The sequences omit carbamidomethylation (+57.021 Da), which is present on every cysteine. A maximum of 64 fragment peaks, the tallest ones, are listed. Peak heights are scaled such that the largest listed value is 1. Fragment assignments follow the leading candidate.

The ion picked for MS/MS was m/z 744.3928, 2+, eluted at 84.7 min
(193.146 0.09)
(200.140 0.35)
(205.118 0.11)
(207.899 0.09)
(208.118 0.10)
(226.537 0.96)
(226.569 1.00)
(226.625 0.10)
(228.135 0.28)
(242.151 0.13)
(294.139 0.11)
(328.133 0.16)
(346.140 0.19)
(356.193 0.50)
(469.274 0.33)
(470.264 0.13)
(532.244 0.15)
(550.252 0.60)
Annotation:
mz,ion
205.118,y2+
550.252,y5+
228.135,b2+
356.193,b3+
469.274,b4+
532.244,y5-H2O+
200.140,a2+
242.151,int(IQ)
470.264,int(IIEN)
Potential peptides:
#1 NIQIIENIPTM[Oxidation]SV - good
Modifications: oxidation on M11 | Error: +0.6 ppm | Intensity explained: 48% | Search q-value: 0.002 | Taxon: Fervidobacterium gondwanense | Peptide ends: one end was not made by the enzyme

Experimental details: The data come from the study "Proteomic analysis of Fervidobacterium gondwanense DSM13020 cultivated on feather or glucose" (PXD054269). The sample was prepared from Fervidobacterium gondwanense DSM 13020. The sample: strain: DSM 13020; genome: CP126501. The sample was digested using trypsin. The spectra were recorded on Orbitrap Exploris 480.